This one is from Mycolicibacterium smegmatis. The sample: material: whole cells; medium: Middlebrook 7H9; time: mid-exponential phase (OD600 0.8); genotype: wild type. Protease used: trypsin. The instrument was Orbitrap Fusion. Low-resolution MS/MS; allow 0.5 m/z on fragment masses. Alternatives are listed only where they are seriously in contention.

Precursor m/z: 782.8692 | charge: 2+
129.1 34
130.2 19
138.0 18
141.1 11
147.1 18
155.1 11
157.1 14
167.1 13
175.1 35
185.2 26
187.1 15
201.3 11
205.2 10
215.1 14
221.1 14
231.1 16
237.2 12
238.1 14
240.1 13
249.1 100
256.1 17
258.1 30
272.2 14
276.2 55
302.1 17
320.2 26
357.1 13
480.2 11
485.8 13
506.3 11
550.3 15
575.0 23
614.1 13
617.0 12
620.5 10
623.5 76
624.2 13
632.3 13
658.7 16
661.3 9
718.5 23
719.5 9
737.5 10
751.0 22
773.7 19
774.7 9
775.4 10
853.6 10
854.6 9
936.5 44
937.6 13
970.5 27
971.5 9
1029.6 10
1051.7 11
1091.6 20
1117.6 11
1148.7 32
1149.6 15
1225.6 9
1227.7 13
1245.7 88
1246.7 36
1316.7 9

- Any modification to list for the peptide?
  Yes, namely oxidation on M1.

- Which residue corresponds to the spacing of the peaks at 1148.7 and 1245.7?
  Gap of 97.0 observed, consistent with residue mass 97.1 for proline (P).

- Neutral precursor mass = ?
  In daltons, 1563.724, from (m/z − 1.00728) × 2.

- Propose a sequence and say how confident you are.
  1. M(ox)TAPPDLREFDEK: 99%

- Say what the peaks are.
  - b2, 249.1
- y10, 1245.7
- y10++, 623.5
- y2, 276.2
- y7, 936.5
- y10 M+1, 1246.7
- y1-H2O, 129.1
- y9, 1148.7
- y2-H2O, 258.1
- b3, 320.2
- y9++, 575.0
- y1, 147.1
- b3-H2O, 302.1
- b2-H2O, 231.1
- y9 M+1, 1149.6
- a2, 221.1
- y7 M+1, 937.6
- y10-H2O, 1227.7
- y11, 1316.7